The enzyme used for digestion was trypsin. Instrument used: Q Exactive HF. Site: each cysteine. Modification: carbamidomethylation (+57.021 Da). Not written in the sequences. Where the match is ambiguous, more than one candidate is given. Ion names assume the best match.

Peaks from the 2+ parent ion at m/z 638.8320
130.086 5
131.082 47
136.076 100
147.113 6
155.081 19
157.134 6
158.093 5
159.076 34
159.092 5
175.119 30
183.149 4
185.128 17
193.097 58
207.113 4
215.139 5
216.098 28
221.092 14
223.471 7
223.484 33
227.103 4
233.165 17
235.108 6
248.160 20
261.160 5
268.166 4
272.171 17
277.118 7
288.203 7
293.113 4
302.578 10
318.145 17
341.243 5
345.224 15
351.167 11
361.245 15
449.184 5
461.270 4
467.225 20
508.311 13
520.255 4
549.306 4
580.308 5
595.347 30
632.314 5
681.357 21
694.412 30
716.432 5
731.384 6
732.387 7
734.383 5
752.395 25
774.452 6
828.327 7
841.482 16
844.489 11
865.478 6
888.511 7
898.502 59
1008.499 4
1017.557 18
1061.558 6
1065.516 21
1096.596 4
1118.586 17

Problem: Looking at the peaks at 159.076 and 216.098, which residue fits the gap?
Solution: It works out to 57.022, which fits glycine (G) (residue mass 57.021).

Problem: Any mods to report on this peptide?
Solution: No, nothing to report.

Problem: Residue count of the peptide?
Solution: Number of residues: 12.

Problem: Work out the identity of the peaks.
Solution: y1 +K at 147.113 | y2 +T at 248.160 | y3 +L at 361.245 | y4 +F at 508.311 | y5 +S at 595.347 | y6 +V at 694.412 | y7 +F at 841.482 | y8 +G at 898.502 | y9 +Y at 1061.558 | y10 +G at 1118.586 | b2 +SA at 159.076 | b3 +G at 216.098 | y1-17 at 130.086 | a2 at 131.082 | int(GY-28) at 193.097 | int(SF-28) at 207.113 | int(LT) at 215.139 | int(GY) at 221.092 | int(FL-28) at 233.165 | int(SF) at 235.108 | int(FL) at 261.160 | int(YGFV) at 467.225 | imm Y at 136.076

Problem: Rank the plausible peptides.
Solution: SAGYGFVSFLTK (99%)